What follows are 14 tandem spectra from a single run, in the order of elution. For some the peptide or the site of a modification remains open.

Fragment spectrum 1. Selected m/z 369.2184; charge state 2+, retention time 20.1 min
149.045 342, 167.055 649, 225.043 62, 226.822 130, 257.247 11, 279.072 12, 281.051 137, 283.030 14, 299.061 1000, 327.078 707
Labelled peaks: none
Peptide call: unknown

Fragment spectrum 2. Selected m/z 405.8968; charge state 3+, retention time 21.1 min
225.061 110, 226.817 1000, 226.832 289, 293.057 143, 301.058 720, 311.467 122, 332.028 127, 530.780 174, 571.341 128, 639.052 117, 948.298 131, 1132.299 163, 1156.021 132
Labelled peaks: none
Peptide call: none found

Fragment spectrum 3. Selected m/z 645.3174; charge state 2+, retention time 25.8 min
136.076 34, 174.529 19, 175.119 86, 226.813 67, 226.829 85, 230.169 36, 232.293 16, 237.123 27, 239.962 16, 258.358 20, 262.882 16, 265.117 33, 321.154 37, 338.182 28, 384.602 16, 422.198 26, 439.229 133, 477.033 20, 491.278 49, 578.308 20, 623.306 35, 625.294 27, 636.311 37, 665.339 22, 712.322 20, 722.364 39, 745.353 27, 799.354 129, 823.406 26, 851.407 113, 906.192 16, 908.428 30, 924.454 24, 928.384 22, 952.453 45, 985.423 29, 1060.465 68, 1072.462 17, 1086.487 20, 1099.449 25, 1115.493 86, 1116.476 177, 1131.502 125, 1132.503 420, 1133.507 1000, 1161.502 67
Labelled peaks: 136.076 Y immonium | 175.119 y1 | 321.154 y2-NH3 | 338.182 y2 | 636.311 p-H2O^2 | 712.322 y5 | 799.354 y6 | 924.454 a5 | 952.453 b5 | 1115.493 b6
Peptide call: [+304.2071]-WSMDQYR
Probability: 50%
Close rivals: other - 50%

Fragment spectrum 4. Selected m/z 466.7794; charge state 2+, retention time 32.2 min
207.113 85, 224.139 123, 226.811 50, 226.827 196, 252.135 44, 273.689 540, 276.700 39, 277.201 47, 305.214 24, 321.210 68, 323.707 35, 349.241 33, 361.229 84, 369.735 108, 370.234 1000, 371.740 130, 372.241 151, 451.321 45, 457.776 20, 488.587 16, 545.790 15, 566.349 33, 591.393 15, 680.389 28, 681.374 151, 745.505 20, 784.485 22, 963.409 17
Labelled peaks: none
Peptide call: not identified

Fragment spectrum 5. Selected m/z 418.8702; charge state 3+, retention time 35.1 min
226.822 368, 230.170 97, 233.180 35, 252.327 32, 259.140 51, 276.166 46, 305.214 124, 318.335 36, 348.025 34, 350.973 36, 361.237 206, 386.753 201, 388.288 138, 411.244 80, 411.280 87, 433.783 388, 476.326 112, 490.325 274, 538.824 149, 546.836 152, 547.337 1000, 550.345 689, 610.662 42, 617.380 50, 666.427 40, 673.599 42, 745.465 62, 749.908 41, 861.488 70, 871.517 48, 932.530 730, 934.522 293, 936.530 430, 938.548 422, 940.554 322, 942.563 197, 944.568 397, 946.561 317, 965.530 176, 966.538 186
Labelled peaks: none
Peptide call: no confident match

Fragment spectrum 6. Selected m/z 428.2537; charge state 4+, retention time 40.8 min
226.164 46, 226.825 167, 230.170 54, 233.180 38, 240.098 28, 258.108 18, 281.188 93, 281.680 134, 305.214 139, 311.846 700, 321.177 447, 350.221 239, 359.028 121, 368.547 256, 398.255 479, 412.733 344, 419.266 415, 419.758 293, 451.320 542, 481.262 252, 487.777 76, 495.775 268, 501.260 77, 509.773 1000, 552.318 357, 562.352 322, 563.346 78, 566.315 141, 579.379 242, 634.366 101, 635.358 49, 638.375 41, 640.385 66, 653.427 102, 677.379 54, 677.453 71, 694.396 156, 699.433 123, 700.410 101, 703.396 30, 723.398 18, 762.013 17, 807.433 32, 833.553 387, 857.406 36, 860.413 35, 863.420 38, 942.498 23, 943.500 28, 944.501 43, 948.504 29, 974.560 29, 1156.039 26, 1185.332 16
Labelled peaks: 226.164 y1^2 | 281.680 y2-NH3^2 | 305.214 intact tag | 321.177 b5^3 | 412.733 b4^2 | 451.320 y1 | 481.262 b5^2 | 501.260 b6-NH3^2 | 509.773 b6^2 | 562.352 y2-NH3 | 566.315 b7^2 | 579.379 y2 | 807.433 b4-NH3 | 943.500 b5-H2O
Peptide call: [+304.2071]-TFRDHGIQK[+304.2071]
Probability: 85%
Close rivals: other - 15%
PTMs: a TMTpro tag on the N-terminus and a TMTpro tag on K9
Intensity explained: 42%
Bonds covered: 5 of 8
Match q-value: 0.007
Organism: Bdellovibrio bacteriovorus
Residues the ladder does not order: T1-D4

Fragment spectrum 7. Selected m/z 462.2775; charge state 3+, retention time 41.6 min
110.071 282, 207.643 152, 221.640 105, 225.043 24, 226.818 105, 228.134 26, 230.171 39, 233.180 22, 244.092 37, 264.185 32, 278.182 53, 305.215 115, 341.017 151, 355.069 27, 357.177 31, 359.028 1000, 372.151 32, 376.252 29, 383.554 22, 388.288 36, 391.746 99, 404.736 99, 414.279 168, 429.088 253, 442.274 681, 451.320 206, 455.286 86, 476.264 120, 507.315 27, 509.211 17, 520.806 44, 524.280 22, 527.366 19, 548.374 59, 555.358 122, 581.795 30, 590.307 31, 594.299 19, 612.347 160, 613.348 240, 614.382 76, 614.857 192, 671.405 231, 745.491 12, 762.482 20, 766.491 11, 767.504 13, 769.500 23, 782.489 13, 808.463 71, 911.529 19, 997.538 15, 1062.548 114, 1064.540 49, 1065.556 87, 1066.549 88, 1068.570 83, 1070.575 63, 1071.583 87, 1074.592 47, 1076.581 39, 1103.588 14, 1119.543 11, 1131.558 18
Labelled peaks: none
Peptide call: no reliable match

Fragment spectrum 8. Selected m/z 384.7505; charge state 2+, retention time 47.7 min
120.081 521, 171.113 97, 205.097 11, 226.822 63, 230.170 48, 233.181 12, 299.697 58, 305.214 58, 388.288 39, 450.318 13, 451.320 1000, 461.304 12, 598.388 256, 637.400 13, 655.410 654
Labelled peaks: none
Peptide call: none found

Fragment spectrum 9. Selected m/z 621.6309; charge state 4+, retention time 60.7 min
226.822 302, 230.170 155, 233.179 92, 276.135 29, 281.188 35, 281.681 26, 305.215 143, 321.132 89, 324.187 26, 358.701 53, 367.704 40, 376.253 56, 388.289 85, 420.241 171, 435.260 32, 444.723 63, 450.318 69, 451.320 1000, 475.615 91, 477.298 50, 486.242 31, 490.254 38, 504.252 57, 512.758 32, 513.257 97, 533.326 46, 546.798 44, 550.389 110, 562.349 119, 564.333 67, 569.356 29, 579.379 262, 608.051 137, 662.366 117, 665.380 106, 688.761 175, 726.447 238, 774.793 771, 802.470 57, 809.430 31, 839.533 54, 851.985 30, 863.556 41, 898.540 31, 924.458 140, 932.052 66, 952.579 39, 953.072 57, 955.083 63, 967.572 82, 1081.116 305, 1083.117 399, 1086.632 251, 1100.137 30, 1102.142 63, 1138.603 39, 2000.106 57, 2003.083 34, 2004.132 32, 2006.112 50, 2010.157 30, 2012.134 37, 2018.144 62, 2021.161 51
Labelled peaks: 305.215 intact tag | 420.241 b1 | 451.320 y1 | 475.615 b7^3 | 533.326 b2 | 550.389 y2 | 608.051 y11^3 | 662.366 b3 | 688.761 y13^3 | 802.470 b9-NH3^2 | 863.556 y5 | 932.052 b11^2 | 967.572 b12^2
Peptide call: [+304.2071]-DLESSK[+304.2071]RPVLEAVK[+304.2071]
Probability: 90%
PTMs: a TMTpro tag on the N-terminus, a TMTpro tag on K6 and a TMTpro tag on K14
Intensity explained: 31%
Bonds covered: 8 of 13
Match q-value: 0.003
Organism: Bdellovibrio bacteriovorus
Residues the ladder does not order: S4-R7, P8-V9, L10-E11
Likely co-fragmented peptide: [+304.2071]-ATSTSGDTLFQK[+304.2071]/3 at m/z 622.02, with 477.298 b2 | 564.333 b3 | 579.379 y2 | 665.380 b4 | 726.447 y3 | 809.430 b6 | 839.533 y4 | 924.458 b7

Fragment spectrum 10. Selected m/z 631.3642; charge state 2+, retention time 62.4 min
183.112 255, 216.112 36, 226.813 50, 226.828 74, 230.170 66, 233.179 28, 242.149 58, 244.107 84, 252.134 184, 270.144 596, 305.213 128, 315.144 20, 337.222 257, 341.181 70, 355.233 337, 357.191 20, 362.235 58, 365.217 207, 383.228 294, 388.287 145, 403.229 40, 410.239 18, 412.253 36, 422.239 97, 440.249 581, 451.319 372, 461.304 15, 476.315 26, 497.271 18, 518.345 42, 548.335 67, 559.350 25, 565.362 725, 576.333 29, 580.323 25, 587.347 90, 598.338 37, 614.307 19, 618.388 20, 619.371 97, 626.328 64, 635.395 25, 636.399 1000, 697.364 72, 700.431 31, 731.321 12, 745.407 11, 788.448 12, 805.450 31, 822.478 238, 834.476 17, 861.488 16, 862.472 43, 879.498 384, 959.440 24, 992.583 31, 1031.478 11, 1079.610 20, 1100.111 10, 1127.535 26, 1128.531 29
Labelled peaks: none
Peptide call: no peptide assigned

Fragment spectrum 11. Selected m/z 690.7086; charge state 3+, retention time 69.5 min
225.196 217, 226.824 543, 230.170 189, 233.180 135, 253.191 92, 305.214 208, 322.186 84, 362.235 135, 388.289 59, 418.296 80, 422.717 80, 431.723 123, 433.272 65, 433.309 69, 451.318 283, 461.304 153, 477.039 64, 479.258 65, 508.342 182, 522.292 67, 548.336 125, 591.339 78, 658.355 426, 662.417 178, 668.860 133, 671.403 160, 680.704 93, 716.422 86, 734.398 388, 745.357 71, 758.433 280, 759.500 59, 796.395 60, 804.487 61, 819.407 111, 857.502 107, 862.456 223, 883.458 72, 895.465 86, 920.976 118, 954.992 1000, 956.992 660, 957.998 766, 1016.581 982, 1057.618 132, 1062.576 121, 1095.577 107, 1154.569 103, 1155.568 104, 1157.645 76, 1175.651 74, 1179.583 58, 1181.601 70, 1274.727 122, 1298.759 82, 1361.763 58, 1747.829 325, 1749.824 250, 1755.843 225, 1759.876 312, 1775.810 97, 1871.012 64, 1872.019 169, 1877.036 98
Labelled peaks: none
Peptide call: no reliable match

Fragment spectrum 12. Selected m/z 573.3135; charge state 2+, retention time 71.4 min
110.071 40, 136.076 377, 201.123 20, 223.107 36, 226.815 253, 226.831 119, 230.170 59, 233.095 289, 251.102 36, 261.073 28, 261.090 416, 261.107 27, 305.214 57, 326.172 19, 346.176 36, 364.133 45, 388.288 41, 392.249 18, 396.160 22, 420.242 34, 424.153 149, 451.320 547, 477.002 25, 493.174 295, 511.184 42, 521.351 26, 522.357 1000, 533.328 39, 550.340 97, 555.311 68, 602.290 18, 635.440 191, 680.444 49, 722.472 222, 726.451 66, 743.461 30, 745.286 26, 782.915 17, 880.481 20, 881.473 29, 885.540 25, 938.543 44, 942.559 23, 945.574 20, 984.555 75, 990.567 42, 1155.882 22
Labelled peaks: none
Peptide call: unknown

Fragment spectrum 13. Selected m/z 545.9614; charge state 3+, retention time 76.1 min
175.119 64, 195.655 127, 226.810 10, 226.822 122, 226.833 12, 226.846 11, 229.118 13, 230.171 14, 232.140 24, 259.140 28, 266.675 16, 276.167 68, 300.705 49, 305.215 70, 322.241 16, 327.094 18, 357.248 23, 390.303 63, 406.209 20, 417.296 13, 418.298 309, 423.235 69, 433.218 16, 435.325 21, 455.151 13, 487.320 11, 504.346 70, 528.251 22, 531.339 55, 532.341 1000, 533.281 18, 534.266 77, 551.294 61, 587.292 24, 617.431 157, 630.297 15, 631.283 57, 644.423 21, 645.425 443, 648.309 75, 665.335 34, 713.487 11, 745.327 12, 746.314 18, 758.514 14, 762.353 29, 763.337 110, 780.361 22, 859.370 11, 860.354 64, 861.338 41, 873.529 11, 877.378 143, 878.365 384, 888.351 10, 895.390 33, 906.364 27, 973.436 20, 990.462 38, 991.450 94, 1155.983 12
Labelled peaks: none
Peptide call: no peptide assigned

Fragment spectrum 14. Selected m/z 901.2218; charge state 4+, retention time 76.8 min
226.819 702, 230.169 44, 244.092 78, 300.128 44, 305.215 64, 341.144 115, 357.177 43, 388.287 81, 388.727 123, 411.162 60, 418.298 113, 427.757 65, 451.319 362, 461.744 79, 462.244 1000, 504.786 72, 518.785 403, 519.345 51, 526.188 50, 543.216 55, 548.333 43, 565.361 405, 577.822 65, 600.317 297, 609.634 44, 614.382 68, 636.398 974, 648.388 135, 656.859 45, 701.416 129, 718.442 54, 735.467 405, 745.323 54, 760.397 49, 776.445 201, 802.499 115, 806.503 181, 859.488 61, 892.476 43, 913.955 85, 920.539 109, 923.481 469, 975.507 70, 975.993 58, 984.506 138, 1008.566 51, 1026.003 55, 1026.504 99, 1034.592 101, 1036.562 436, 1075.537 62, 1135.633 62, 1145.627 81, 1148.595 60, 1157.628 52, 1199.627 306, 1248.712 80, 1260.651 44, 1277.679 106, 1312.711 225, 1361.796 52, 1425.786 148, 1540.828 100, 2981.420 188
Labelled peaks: 305.215 intact tag | 427.757 b5^2 | 451.319 y1 | 577.822 y7^2 | 614.382 y2 | 701.416 y3 | 776.445 y12^2 | 1026.003 b16^2 | 1026.504 b16^2+i | 1075.537 b17^2 | 1135.633 b8-H2O
Peptide call: [+304.2071]-HGIIEIGENNHFC[+57.0215]PGAVIGGAPQDLSYK[+304.2071]
Probability: 90%
PTMs: a TMTpro tag on the N-terminus, carbamidomethylation on C13 and a TMTpro tag on K28
Intensity explained: 12%
Bonds covered: 7 of 27
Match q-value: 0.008
Organism: Bdellovibrio bacteriovorus
Residues the ladder does not order: H1-E5, I6-A16, I18-A21, P22-L25
Likely co-fragmented peptide: [+304.2071]-LTEQM[+15.9949]IYLLDQNNAVANK[+304.2071]/3 at m/z 901.50, with 519.345 b2 | 565.361 y2 | 636.398 y3 | 648.388 b3 | 735.467 y4 | 806.503 y5 | 923.481 b5 | 1034.592 y7 | 1036.562 b6 | 1199.627 b7 | 1277.679 y9 | 1312.711 b8 | 1540.828 b10

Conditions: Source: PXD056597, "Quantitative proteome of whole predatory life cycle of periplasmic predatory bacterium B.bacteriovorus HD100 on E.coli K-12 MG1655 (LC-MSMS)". The origin of the sample is Bdellovibrio bacteriovorus HD100. The sample: strain: HD100 and K-12 MG1655; material: cell pellet; genotype: wild type; medium: Ca/HEPES buffer. Peptides were produced with trypsin as the protease. The mass spectrometer used for acquisition was Orbitrap Fusion Lumos.